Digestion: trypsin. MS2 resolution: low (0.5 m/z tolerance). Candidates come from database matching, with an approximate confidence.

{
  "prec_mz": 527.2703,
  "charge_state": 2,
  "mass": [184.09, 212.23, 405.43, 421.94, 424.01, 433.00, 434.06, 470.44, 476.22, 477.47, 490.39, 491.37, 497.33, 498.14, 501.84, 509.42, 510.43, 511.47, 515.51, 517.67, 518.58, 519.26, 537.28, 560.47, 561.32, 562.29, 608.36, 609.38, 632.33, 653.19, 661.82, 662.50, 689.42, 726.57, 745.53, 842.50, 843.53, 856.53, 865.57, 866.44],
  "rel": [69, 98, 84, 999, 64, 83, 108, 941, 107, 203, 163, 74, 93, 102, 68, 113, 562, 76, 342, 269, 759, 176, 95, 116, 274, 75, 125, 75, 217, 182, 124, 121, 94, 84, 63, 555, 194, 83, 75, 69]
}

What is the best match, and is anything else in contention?
NPPLAAGEER, 99%

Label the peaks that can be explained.
490.39 -> y4, 561.32 -> y5, 632.33 -> y6, 745.53 -> y7, 842.50 -> y8, 421.94 -> y8²⁺, 470.44 -> y9²⁺, 212.23 -> b2, 476.22 -> b5-NH3, 184.09 -> a2, 518.58 -> prec-H2O²⁺, 562.29 -> y5 M+1, 843.53 -> y8 M+1